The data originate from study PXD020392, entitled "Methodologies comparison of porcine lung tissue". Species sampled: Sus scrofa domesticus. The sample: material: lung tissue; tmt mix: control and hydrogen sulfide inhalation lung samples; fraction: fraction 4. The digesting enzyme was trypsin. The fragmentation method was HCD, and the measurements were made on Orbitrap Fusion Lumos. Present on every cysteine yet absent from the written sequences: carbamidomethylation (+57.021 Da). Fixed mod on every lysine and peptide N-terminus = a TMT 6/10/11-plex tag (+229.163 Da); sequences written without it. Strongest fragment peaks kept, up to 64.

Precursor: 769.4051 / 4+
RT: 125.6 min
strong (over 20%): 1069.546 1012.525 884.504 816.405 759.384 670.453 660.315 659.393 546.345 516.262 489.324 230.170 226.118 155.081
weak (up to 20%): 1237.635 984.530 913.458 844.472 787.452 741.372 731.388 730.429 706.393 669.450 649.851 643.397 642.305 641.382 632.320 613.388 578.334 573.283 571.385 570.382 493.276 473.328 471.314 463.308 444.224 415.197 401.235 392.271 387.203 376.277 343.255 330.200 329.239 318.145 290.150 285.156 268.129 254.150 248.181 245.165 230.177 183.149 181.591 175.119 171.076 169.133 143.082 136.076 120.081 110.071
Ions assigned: 376.277 is y1, 489.324 is y2, 245.165 is y2++, 546.345 is y3, 659.393 is y4, 330.200 is y4++, 730.429 is y5, 787.452 is y6, 884.504 is y7, 649.851 is y11++, 401.235 is b2, 516.262 is b3, 573.283 is b4, 660.315 is b5, 759.384 is b6, 816.405 is b7, 913.458 is b8, 1012.525 is b9, 1069.546 is b10, 1237.635 is b12, 471.314 is y2-H2O, 641.382 is y4-H2O, 642.305 is b5-H2O, 741.372 is b6-H2O, 632.320 is a5, 731.388 is a6, 984.530 is a9, 143.082 is internal P(ox)G-CO, 155.081 is internal GP, 171.076 is internal P(ox)G, 226.118 is internal GPA, 254.150 is internal VGP, 268.129 is internal GPP(ox), 318.145 is internal P(ox)GF, 415.197 is internal PP(ox)GF, 493.276 is internal PAGPIG, 120.081 is F immonium, 230.170 is tag ion
Suggested sequence: GNDGSVGPVGPAGPIGSAGPP(ox)GFPGAP(ox)GP(ox)K (fair, 65%)